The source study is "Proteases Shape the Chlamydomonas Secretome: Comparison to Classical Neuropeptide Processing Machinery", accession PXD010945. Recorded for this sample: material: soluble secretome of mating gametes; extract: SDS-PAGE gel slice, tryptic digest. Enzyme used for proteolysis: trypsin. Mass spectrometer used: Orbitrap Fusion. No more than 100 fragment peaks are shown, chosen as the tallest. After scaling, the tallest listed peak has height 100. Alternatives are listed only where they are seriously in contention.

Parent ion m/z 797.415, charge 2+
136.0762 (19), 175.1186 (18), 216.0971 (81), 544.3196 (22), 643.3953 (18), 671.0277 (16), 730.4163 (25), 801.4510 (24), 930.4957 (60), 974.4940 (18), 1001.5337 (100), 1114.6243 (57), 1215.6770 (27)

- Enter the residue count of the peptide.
  Residue count: 16.

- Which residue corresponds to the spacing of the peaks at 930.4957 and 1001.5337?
  The spacing of 71.0380 matches alanine (A), whose residue mass is 71.0371.

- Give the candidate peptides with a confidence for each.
  SQYTLAEASVGGAIAR 99%

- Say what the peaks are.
  y1 175.1186 | y6 544.3196 | y7 643.3953 | y8 730.4163 | y9 801.4510 | y10 930.4957 | y11 1001.5337 | y12 1114.6243 | y13 1215.6770 | b2 216.0971 | immonium Y 136.0762

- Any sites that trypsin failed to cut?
  No missed cleavages.

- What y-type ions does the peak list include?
  y1, y6, y7, y8, y9, y10, y11, y12 and y13.